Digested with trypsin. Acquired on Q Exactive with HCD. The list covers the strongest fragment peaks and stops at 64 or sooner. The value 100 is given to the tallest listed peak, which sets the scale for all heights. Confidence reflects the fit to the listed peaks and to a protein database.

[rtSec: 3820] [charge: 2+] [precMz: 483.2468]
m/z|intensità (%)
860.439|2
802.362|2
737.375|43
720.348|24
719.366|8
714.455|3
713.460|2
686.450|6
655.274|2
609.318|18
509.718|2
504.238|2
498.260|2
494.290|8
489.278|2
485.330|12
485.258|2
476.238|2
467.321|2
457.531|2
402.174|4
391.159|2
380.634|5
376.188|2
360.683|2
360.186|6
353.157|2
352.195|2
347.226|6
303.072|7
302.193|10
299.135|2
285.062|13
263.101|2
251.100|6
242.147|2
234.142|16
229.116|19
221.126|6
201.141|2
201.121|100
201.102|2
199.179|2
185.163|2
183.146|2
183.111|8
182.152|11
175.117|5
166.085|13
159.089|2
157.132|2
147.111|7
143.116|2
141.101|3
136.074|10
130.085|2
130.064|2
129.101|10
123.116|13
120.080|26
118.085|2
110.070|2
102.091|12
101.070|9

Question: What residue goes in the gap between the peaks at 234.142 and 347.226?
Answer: Between the peaks lies a gap of 113.084, matching leucine or isoleucine (L/I), for which the residue mass is 113.084.

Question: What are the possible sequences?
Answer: DLQDFLSK, very strong, 99%

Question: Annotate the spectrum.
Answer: 147.111 is y1 | 234.142 is y2 | 347.226 is y3 | 494.290 is y4 | 609.318 is y5 | 737.375 is y6 | 229.116 is b2 | 129.101 is y1-H2O | 130.085 is y1-NH3 | 719.366 is y6-H2O | 720.348 is y6-NH3 | 360.186 is y6-H2O++ | 201.121 is a2 | 242.147 is int. LQ | 263.101 is int. DF | 391.159 is int. QDF | 504.238 is int. LQDF | 101.070 is immonium Q | 120.080 is immonium F

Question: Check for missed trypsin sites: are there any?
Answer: Count: 0.

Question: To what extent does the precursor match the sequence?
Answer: The m/z should be 483.2506 in theory, so the error is -7.8 ppm.